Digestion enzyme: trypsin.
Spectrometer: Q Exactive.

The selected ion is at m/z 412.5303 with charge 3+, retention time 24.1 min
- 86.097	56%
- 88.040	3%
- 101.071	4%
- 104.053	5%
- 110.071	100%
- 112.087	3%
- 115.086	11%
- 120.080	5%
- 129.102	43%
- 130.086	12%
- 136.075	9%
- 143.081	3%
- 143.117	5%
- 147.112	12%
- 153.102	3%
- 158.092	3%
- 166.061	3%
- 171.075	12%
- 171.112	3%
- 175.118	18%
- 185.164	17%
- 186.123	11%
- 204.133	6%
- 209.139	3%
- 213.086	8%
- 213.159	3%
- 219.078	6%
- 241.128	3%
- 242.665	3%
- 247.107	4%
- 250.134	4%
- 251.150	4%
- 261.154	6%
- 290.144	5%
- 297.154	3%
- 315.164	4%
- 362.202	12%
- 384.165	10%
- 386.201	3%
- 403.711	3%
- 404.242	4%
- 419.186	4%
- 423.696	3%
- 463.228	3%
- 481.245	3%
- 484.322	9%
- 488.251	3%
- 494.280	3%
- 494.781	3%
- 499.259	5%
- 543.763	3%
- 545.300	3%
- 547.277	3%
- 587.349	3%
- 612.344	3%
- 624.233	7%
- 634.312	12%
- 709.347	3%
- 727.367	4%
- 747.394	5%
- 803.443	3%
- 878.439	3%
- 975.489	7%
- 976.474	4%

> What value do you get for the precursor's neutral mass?
1234.569 Da, calculated as (m/z − 1.00728) × 3.

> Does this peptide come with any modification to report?
Yes: cyclisation to pyroglutamate on the N-terminus.

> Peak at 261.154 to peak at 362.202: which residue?
It works out to 101.048, which fits threonine (T) (residue mass 101.048).

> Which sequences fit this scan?
[Gln->pyro-Glu]-QYHPDLHTGGK (0.99)

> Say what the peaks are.
86.097 immonium L/I
88.040 immonium D
101.071 immonium Q
110.071 immonium H
129.102 y1-H2O
130.086 y1-NH3
136.075 immonium Y
147.112 y1
186.123 y2-H2O
204.133 y2
213.086 internal PD
241.128 y5-H2O++
247.107 a2
250.134 y5++
251.150 internal LH
261.154 y3
362.202 y4
384.165 a3
403.711 y8-H2O++
463.228 internal HPDL
481.245 y9++
499.259 y5
612.344 y6
624.233 b5
727.367 y7
Apparently also in the isolation window: LVAAGKEPMLSKEDR (4+, m/z 411.72): y1 175.118, b2 213.159, y2 290.144, y3 419.186, y4 547.277, y5 634.312, y6 747.394, y7 878.439, y8 975.489